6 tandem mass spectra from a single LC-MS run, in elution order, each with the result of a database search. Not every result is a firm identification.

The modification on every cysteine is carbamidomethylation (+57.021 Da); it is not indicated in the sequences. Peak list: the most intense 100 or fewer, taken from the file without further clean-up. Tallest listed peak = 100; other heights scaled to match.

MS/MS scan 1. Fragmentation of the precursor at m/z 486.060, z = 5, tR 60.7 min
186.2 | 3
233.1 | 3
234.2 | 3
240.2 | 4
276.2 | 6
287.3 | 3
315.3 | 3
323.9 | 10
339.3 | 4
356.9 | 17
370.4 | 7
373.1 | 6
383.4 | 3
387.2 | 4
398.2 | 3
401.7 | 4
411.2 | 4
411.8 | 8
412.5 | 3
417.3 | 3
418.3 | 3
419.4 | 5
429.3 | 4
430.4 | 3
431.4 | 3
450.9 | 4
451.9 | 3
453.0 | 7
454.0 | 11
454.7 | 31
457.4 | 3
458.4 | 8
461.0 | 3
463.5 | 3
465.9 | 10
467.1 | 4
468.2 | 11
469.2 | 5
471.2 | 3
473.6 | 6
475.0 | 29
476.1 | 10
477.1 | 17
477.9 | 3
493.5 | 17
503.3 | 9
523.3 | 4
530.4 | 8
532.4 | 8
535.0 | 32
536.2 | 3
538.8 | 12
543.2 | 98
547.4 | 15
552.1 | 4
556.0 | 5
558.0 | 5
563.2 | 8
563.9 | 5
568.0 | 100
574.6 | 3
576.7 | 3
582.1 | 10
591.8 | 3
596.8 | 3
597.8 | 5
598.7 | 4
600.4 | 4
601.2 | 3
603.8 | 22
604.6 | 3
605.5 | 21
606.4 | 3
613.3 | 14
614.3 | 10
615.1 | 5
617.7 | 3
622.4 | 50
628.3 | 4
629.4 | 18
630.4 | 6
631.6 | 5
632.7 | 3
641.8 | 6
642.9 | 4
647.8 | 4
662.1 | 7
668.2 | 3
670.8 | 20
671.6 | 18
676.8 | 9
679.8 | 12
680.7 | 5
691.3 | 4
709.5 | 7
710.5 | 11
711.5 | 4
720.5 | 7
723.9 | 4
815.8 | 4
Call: GTVCSLGSHDGVGMVFGK[+8.0142]PIAGK[+8.0142]K[+8.0142], 99%
Chemical formula: C86[13C]18H172N24[15N]6O31S2 | Matched intensity: 16% | Bond coverage: 6 of 23 | Order taken from the database: G1-C4, S5-L6, G7-M14, V15-F16, G17-K18, I20-K24
Fragment matches: 535.0 is y10 2+; 603.8 is y18 3+; 605.5 is b13-H2O 2+; 670.8 is b14-H2O 2+ or y20 3+; 629.4 is y6; 679.8 is b14 2+; 411.8 is y8 2+; 532.4 is y5; 630.4 is y6 iso1; 418.3 is b4

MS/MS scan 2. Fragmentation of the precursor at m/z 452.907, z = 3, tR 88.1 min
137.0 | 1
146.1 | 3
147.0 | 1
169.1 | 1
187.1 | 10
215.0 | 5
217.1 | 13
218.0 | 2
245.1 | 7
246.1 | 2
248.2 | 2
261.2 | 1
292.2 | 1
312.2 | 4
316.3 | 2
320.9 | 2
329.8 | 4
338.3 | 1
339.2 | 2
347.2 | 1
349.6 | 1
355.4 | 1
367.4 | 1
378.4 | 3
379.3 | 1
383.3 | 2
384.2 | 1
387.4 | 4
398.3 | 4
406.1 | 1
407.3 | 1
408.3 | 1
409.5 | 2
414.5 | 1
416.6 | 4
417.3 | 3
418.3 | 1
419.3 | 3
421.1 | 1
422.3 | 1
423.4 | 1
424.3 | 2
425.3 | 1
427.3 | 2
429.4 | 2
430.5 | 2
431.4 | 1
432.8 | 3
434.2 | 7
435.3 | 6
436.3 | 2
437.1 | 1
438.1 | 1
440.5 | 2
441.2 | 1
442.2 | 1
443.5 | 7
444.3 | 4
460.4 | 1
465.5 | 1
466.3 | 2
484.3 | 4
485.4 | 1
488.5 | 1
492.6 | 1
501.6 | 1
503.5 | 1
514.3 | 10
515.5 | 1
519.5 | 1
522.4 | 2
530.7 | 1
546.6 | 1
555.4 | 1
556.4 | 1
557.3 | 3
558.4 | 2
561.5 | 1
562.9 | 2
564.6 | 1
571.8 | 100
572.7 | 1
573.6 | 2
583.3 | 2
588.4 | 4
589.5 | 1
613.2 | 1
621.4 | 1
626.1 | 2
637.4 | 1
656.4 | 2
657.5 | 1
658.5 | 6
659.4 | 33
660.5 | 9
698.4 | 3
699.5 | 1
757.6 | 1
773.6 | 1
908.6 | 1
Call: DVDYVFHAAALK[+8.0142], 95%
Chemical formula: C57[13C]6H93N13[15N]2O18 | Matched intensity: 37% | Bond coverage: 4 of 11 | Order taken from the database: D1-V2, F6-K12
Fragment matches: 571.8 is y10 2+; 187.1 is a2; 514.3 is y9 2+; 215.0 is b2; 312.2 is b3-H2O; 432.8 is y8 2+; 383.3 is y7 2+

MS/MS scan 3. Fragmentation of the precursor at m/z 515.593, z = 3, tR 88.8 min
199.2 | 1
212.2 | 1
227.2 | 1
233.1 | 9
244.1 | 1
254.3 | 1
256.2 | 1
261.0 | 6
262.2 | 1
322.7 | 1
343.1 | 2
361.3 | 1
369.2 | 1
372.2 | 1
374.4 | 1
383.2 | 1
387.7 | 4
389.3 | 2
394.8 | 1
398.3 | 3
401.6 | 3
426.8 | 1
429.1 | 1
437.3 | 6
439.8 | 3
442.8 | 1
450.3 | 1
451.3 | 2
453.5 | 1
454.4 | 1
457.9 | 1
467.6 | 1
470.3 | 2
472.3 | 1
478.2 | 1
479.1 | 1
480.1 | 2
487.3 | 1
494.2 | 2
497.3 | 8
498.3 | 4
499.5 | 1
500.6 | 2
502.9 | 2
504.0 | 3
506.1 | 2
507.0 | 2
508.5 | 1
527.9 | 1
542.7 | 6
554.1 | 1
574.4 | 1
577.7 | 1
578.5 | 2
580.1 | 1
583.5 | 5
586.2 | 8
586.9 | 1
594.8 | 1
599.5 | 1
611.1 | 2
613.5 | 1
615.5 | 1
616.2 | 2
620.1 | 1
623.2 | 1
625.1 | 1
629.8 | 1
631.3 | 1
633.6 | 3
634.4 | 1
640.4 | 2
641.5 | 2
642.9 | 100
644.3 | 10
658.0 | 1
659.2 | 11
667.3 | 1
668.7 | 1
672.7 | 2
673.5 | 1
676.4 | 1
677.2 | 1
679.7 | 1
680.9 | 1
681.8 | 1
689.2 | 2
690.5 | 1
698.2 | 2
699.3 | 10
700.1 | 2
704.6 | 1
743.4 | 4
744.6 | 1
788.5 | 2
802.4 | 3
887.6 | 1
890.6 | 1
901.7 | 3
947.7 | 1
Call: FLLSHGFVMDGEGK[+8.0142], 99%
Chemical formula: C64[13C]6H105N15[15N]2O20S | Matched intensity: 51% | Bond coverage: 7 of 13 | Order taken from the database: H5-F7, M9-D10, G11-K14
Fragment matches: 642.9 is y12 2+; 644.3 is y6; 699.3 is y13 2+; 233.1 is a2; 586.2 is y11 2+; 542.7 is y10 2+; 743.4 is y7; 398.3 is y4; 802.4 is b7; 901.7 is b8; 744.6 is y7 iso1

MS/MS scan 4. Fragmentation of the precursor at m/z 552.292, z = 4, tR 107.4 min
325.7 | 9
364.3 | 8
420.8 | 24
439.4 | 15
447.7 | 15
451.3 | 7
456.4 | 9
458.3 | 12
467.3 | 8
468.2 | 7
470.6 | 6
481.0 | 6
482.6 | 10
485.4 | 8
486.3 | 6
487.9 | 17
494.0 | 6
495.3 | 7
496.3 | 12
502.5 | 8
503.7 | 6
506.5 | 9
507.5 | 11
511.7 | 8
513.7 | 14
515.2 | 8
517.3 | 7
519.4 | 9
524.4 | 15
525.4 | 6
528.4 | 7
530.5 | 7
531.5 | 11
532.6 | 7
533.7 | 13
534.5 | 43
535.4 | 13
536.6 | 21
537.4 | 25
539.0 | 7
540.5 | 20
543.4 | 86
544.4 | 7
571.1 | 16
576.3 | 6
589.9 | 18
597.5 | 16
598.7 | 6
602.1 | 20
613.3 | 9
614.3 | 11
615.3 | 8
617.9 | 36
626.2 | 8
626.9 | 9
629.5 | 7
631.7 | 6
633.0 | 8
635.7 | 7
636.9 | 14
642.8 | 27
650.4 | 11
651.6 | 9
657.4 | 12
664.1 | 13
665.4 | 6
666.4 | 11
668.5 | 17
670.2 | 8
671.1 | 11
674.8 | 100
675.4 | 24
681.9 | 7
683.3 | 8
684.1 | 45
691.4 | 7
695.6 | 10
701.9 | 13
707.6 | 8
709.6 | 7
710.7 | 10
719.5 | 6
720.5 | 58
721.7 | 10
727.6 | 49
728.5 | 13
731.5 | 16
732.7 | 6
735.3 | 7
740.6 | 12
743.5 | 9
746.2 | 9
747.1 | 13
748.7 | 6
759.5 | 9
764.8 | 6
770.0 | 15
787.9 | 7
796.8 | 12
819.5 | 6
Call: HFAEELLNGYK[+8.0142]EVATNAGVK[+8.0142], 99%
Chemical formula: C86[13C]12H152N22[15N]4O31 | Matched intensity: 19% | Bond coverage: 8 of 19 | Order taken from the database: H1-E4, N8-E12, N16-K20
Fragment matches: 720.5 is b12 2+; 727.6 is b6; 684.1 is y13 2+; 668.5 is y7; 597.5 is y6; 770.0 is b13 2+; 728.5 is b6 iso1; 740.6 is y14 2+; 496.3 is y5; 614.3 is b5; 485.4 is b4; 364.3 is b6 2+ or y4-H2O

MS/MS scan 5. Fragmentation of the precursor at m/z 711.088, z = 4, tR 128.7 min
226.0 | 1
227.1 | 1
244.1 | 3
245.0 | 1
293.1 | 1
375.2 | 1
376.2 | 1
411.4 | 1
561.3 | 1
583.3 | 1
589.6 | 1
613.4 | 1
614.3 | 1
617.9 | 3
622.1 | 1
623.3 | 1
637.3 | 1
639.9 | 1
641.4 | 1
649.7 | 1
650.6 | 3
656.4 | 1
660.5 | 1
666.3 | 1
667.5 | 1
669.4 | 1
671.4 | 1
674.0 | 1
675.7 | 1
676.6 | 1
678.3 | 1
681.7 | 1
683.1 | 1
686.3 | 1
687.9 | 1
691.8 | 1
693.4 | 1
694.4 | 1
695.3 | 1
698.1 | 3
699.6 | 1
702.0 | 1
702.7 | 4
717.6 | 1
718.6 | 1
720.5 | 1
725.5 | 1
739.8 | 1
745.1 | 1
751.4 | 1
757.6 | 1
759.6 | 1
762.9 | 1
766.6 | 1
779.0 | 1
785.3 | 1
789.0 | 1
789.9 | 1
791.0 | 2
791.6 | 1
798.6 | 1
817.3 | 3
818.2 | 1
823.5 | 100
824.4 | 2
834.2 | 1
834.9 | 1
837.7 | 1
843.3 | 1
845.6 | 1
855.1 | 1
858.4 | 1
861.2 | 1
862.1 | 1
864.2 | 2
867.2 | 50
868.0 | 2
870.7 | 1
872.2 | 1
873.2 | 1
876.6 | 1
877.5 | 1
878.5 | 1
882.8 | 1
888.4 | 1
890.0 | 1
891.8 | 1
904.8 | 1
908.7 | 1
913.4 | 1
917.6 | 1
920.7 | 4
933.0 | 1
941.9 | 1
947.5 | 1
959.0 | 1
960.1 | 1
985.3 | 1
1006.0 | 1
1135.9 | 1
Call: DQMPTEEEQFEAYK[+8.0142]EVLEAMGGK[+8.0142]R[+10.0083], 60%
Fragment matches: 823.5 is y21 3+; 867.2 is y22 3+; 244.1 is b2

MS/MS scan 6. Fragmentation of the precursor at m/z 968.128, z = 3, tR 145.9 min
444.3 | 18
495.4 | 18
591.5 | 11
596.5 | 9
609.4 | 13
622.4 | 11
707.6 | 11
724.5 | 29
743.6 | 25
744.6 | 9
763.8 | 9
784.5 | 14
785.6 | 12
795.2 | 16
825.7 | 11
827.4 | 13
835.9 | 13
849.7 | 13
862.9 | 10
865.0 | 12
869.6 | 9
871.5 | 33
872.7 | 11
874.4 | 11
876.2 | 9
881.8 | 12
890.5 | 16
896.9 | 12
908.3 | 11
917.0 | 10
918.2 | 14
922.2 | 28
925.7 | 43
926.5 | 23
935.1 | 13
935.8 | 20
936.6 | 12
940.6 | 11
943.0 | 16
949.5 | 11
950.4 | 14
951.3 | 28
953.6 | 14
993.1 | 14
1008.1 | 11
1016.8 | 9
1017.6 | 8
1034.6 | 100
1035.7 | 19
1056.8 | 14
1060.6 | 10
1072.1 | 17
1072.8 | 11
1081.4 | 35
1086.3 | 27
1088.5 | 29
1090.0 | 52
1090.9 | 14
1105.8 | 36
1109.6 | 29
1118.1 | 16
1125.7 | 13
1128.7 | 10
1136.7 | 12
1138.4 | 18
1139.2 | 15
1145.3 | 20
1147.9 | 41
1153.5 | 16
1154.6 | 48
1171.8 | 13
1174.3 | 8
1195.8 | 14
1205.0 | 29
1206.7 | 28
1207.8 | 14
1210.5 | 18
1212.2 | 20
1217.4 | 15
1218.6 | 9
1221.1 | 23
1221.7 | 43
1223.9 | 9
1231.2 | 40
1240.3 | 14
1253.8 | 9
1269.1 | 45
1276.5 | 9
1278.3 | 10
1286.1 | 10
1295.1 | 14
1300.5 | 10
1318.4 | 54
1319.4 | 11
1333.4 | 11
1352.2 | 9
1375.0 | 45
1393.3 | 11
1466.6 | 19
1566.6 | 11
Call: ENAFFDPNTEMGLTETAYQFTAGVLK[+8.0142], 99%
Chemical formula: C124[13C]6H192N28[15N]2O43S | Matched intensity: 36% | Bond coverage: 16 of 25 | Order taken from the database: E1-F4, P7-E10, M11-L13, G23-V24
Fragment matches: 1034.6 is y9; 1318.4 is b24 2+; 1090.0 is y20 2+; 1375.0 is b25 2+; 1147.9 is y21 2+; 1231.2 is b22-H2O 2+; 1105.8 is y10; 871.5 is y8; 1206.7 is y11; 743.6 is y7; 1221.1 is y22 2+; 1466.6 is b13; 1035.7 is y9 iso1; 495.4 is y5; 444.3 is b4-H2O; 1207.8 is y11 iso1; 784.5 is b14 2+; 1240.3 is b22 2+; 935.1 is b17 2+; 609.4 is b5; 872.7 is y8 iso1; 869.6 is y16 2+; 1016.8 is b18 2+ or y9-H2O; 744.6 is y7 iso1; 596.5 is y6

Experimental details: The sample was taken from Staphylococcus aureus subsp. aureus str. Newman. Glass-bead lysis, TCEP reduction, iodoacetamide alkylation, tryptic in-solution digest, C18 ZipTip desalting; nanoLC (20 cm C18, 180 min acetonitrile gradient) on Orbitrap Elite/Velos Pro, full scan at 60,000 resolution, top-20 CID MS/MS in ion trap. Digestion was done with trypsin. Fragmentation: CID. The fragment scans are low resolution (about ±0.5 m/z).